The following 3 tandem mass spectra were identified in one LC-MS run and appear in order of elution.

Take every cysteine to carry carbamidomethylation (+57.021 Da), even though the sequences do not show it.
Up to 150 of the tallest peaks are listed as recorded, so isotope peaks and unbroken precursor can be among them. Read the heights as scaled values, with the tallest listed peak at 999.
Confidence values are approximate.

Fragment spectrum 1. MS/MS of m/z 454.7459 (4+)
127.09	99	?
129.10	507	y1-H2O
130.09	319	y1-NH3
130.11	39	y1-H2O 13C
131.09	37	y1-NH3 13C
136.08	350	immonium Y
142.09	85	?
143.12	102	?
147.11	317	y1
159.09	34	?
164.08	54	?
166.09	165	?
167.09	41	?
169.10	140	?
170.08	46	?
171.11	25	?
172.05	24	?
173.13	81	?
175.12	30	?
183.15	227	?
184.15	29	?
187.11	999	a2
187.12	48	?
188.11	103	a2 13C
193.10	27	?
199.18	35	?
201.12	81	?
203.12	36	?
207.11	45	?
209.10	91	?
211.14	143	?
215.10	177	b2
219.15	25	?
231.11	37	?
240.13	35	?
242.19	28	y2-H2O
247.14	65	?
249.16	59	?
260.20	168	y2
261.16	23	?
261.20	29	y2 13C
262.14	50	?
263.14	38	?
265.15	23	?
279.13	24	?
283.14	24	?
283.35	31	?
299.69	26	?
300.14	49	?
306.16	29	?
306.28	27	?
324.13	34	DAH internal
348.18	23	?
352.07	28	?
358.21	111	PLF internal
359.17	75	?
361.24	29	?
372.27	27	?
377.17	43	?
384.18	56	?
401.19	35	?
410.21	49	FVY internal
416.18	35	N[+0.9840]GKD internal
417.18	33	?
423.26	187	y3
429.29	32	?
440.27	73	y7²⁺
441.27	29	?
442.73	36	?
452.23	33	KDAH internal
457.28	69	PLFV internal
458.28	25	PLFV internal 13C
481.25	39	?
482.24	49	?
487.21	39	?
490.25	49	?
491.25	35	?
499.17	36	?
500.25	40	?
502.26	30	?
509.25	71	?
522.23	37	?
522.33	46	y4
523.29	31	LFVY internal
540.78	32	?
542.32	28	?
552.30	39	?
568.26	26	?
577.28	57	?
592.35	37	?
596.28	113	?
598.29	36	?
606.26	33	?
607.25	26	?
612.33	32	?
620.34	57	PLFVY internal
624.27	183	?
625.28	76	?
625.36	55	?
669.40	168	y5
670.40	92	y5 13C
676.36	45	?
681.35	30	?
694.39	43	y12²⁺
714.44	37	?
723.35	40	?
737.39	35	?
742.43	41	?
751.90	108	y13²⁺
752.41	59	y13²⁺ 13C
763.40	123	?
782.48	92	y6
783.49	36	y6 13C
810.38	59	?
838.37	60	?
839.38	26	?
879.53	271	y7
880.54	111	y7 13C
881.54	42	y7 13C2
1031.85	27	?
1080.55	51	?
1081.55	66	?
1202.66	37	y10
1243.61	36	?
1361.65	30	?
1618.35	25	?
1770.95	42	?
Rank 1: VDVN[+0.9840]GKDAHPLFVYLK
Posterior probability: 90%
Chemical formula: C85H130N20O24
Intensity explained: 51%

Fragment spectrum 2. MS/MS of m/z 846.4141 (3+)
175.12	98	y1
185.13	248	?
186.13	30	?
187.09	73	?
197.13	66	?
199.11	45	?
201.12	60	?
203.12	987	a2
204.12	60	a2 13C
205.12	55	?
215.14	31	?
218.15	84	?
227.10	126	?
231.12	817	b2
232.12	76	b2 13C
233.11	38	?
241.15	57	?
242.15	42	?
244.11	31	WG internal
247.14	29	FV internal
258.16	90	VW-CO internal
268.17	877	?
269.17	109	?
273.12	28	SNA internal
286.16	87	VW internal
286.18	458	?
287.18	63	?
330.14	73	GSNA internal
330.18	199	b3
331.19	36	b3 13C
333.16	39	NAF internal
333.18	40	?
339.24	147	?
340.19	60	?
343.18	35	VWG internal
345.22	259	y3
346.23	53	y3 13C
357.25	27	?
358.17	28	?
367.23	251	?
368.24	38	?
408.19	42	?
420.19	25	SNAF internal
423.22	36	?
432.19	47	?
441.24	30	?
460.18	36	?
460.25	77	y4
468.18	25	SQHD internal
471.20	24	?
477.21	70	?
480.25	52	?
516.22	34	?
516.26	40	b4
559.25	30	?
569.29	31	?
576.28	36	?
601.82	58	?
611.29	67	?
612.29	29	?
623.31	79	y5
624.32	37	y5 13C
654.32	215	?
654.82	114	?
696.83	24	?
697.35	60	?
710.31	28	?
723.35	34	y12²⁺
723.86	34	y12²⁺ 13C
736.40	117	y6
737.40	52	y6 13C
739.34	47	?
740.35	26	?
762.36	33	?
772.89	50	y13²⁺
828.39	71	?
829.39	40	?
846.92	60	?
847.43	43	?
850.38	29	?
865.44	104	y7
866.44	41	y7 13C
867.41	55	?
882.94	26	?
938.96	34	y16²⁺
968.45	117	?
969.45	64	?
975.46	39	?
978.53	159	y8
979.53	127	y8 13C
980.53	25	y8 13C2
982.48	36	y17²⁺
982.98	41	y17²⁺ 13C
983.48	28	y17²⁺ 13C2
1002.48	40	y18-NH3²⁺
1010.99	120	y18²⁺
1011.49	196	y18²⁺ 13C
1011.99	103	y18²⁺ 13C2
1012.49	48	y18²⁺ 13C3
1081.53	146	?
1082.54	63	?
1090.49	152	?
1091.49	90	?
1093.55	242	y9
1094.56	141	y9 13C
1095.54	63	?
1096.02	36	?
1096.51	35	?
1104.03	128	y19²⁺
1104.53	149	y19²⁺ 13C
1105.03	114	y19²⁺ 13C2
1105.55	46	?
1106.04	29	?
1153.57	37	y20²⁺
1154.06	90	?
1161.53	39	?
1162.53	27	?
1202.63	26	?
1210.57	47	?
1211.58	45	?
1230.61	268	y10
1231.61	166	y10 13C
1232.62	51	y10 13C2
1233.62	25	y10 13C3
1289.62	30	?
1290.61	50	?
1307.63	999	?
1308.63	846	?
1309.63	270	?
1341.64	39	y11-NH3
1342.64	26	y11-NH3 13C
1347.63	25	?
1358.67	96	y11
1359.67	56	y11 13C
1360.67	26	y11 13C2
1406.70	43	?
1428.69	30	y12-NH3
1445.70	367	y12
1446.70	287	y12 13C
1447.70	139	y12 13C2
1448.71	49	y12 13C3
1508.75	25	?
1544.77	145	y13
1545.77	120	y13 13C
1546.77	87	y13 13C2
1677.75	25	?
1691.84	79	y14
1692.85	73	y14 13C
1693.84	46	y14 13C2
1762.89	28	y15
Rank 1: MVVWGSNAFVSQHDLELYDAVR with an M+1 precursor
Posterior probability: 99%
Chemical formula: C114H170N30O34S
Intensity explained: 49%

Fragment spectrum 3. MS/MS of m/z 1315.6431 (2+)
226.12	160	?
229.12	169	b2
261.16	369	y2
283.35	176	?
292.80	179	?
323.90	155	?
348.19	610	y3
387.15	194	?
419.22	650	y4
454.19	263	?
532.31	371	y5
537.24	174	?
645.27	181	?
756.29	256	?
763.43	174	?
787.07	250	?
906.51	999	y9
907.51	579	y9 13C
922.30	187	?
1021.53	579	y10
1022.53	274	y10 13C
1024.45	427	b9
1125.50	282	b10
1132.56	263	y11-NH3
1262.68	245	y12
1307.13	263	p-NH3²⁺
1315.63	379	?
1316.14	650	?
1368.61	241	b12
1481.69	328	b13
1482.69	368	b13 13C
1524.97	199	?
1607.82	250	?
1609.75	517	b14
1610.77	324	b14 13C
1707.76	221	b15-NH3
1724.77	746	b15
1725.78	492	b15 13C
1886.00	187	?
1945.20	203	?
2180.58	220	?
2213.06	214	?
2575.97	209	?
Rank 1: DLEEETGLHTGWIQN[+0.9840]GGLFIASNK
Posterior probability: 90%
Chemical formula: C116H176N30O40
Intensity explained: 66%

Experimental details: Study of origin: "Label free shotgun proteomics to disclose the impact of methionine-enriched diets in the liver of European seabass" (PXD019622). Species: Dicentrarchus labrax. Experimental condition: material: liver; time: 85 days of feeding. The proteins were cleaved with trypsin. Instrument | Q Exactive.